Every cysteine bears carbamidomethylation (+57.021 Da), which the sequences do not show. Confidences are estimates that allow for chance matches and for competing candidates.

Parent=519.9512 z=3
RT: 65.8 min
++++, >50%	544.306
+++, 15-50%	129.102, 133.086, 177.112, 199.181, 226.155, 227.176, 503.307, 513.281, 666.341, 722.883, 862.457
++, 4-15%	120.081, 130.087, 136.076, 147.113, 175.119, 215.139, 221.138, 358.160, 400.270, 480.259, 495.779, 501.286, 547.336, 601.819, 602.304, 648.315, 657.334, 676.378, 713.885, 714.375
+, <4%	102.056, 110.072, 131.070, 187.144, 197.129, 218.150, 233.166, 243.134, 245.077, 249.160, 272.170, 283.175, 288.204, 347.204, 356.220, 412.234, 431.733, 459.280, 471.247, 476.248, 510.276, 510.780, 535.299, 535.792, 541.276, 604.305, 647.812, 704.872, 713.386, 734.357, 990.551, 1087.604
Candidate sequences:
- ILEDPKWEFPRK, very high
Precursor mass error: -2.1 ppm
Explained intensity: 68%
Bond coverage: 10 of 11
From protein: Proto-oncogene tyrosine-protein kinase receptor Ret (RET, P07949)
Protein positions: 711-722
Neutral mass: 1556.832 Da
Residues the ladder does not order: P10-R11
Interpreted peaks: imm E 102.056 | imm F 120.081 | y(1)-H2O 129.102 | y(1)-NH3 130.087 | y(1) 147.113 | a(2) 199.181 | internal LE-CO 215.139 | internal PK 226.155 | b(2) 227.176 | internal LE 243.134 | internal ED 245.077 | b(3) 356.220 | internal LED 358.160 | y(3) 400.270 | internal PKW 412.234 | y(6) 2+ 431.733 | b(4) 471.247 | y(7) 2+ 495.779 | y(8)-H2O 2+ 535.299 | y(8)-NH3 2+ 535.792 | internal PKWE 541.276 | y(8) 2+ 544.306 | y(4) 547.336 | y(9) 2+ 601.819 | y(10)-H2O 2+ 657.334 | y(10) 2+ 666.341 | y(5) 676.378 | y(11)-H2O 2+ 713.885 | y(11)-NH3 2+ 714.375 | y(11) 2+ 722.883 | y(6) 862.457 | y(7) 990.551 | y(8) 1087.604

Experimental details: The sample material stems from Homo sapiens. BT-474 cell lysates digested; full proteome fractionated by hydrophilic strong anion exchange (24 fractions) and phosphopeptides enriched and fractionated (4 fractions); LC-MS/MS on a Q Exactive. Experimental condition: material: cultured breast cancer cells; fraction: 01. Proteins were subjected to digestion with trypsin. Precursor fragmentation: HCD.